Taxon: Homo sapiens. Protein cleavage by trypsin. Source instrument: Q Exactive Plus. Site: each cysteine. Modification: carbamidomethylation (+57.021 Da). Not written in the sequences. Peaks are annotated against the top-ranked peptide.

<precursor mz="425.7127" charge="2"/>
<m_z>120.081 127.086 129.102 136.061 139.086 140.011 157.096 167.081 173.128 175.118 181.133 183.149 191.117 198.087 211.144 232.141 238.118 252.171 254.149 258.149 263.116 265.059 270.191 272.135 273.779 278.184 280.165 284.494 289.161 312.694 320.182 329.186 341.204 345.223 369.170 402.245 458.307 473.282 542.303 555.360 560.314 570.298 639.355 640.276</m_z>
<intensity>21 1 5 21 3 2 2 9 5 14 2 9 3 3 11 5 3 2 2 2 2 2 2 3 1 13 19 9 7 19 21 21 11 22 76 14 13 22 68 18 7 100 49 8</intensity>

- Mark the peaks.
  175.118 [y1 +R] | 289.161 [y2 +N] | 402.245 [y3 +L] | 473.282 [y4 +A] | 640.276 [y5 +S[+79.9663]] | 369.170 [y6^2+ +P] | 211.144 [b2 +LP] | 272.135 [y2-NH3] | 542.303 [y5-H3PO4] | 639.355 [y6-H3PO4] | 320.182 [y6-H3PO4^2+] | 280.165 [b3-H3PO4] | 183.149 [a2] | 265.059 [internal PS[+79.9663]]

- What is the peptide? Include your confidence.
  1. LPS[+79.9663]ALNR, 0.99